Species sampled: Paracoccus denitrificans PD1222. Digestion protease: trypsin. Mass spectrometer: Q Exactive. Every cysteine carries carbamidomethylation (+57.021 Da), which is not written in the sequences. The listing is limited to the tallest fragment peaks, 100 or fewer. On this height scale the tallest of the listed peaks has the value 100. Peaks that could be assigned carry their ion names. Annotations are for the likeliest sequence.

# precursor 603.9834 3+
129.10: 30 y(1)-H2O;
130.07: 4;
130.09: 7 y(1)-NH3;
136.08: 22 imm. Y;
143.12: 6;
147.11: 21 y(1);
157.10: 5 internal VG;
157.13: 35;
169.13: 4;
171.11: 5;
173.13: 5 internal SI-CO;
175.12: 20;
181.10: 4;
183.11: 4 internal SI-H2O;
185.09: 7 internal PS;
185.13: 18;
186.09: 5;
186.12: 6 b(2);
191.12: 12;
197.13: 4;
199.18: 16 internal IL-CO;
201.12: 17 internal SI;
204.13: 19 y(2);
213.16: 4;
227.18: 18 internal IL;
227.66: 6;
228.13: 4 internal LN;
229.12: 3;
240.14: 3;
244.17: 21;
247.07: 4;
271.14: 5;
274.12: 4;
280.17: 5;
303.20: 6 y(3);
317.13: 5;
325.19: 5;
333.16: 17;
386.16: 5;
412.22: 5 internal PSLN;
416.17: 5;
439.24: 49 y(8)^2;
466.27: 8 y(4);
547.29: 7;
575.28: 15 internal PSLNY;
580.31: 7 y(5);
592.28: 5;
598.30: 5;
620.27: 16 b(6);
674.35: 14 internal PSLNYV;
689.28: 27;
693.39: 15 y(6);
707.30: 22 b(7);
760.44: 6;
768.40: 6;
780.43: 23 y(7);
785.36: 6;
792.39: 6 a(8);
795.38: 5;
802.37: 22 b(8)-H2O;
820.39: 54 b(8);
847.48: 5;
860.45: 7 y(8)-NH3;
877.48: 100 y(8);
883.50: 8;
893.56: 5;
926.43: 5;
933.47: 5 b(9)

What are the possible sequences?
GKDDGFSILPSLNYVGK
Confidence in the match: 99%
Lower-ranked matches: none found

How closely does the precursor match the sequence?
Theory gives m/z 603.9842; the error is then -1.4 ppm.

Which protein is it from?
MltA-interacting MipA family protein (Pden_1748, A1B2V1), residues 64 to 80.

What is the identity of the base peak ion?
At m/z 877.48 the ion is y(8), which denotes the last 8 residues (PSLNYVGK), charge 1+.

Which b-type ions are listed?
b2, b6, b7, b8 and b9.